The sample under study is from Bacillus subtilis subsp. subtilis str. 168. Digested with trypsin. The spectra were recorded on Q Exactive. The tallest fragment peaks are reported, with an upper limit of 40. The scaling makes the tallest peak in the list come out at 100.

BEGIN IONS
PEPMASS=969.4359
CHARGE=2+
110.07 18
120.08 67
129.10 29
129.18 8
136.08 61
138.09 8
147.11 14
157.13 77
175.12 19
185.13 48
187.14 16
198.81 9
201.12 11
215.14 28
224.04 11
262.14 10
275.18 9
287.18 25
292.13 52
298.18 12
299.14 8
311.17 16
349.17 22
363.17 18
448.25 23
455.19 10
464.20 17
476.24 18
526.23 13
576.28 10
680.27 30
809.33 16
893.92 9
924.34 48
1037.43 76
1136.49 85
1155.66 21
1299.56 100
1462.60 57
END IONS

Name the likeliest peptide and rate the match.
ALSGFYYVLDESEDSDK
Confidence in the match: near certain, 99%

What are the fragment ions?
1299.56 [y11], 1136.49 [y10], 157.13 [a2], 1037.43 [y9], 120.08 [imm F], 136.08 [imm Y], 1462.60 [y12], 292.13 [int SGF], 924.34 [y8], 185.13 [b2], 680.27 [y6], 129.10 [y1-H2O], 448.25 [a5], 349.17 [y3], 476.24 [b5], 464.20 [y4], 311.17 [b4-H2O], 809.33 [y7], 147.11 [y1], 201.12 [int LS], 455.19 [int SGFY], 262.14 [y2]

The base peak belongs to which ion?
The signal at m/z 1299.56 is annotated y11: the last 11 residues (YVLDESEDSDK), charge 1+.

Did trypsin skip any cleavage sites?
No, none.